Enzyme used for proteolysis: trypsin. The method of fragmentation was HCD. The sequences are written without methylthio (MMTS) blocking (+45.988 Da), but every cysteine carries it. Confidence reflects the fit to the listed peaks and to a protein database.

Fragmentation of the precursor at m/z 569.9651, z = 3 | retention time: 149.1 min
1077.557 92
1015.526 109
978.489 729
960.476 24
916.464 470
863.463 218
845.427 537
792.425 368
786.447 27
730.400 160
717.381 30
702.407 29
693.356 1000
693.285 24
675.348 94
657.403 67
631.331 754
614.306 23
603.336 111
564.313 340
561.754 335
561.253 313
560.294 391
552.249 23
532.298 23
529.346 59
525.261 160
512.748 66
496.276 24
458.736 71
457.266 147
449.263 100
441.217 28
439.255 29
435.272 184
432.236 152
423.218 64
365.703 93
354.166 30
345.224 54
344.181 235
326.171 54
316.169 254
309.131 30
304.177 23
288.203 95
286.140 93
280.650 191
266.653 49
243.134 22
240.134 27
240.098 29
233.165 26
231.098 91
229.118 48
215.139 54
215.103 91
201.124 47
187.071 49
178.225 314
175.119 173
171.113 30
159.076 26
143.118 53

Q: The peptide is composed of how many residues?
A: 14 amino acid residues.

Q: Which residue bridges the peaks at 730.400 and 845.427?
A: The interval measures 115.027 and matches aspartate (D), residue mass 115.027.

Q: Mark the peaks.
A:
693.356 y5
631.331 b5
978.489 y8
845.427 b7
916.464 b8
560.294 b4
792.425 y6
564.313 y4
316.169 b5++
863.463 y7
280.650 b4++
435.272 y3
175.119 y1
730.400 b6
432.236 b3
603.336 a5
1015.526 b9
288.203 y2
675.348 y5-H2O
286.140 internal-AVD
365.703 b6++
1077.557 y9
215.103 internal-VD
458.736 b8++
423.218 b7++
143.118 internal-AV-CO
187.071 internal-DA
229.118 internal-VE
201.124 internal-VE-CO
171.113 internal-AV
702.407 a6
159.076 internal-DA-CO
960.476 y8-H2O
304.177 b2
532.298 a4
614.306 b5-NH3

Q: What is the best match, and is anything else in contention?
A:
  RFQQAVDAVEEFLR - near certain, 99%

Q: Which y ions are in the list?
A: y1, y2, y3, y4, y5, y6, y7, y8 and y9.

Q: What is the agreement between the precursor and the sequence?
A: Calculation gives m/z 569.9653, hence an error of -0.3 ppm.